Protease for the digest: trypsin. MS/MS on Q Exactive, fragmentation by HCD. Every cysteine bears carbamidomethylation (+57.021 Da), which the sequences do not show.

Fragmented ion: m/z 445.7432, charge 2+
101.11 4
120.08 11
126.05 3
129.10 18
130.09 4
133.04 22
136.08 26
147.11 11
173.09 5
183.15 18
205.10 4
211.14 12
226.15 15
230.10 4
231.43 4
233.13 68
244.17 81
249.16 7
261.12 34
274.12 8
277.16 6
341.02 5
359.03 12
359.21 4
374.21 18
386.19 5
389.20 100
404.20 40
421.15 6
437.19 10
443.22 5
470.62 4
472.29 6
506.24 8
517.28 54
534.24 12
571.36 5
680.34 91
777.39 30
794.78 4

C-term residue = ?
Lysine, K.

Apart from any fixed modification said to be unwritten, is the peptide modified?
Negative.

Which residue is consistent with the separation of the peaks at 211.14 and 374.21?
Measured gap 163.07 versus residue mass 163.06: a match to tyrosine (Y).

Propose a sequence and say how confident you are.
LPYLCPK
Conf.: secure, 99%
Lower-ranked matches: nothing close

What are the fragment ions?
y(1)	147.11
y(2)	244.17
y(3)	404.20
y(4)	517.28
y(5)	680.34
y(6)	777.39
y(6)++	389.20
b(2)	211.14
b(3)	374.21
y(1)-H2O	129.10
y(1)-NH3	130.09
y(2)-H2O	226.15
y(3)-H2O	386.19
a(2)	183.15
PY-CO internal	233.13
YL-CO internal	249.16
PY internal	261.12
LC internal	274.12
YL internal	277.16
YLC internal	437.19
PYLC internal	534.24
imm(K)	101.11
imm(C(cam))	133.04
imm(Y)	136.08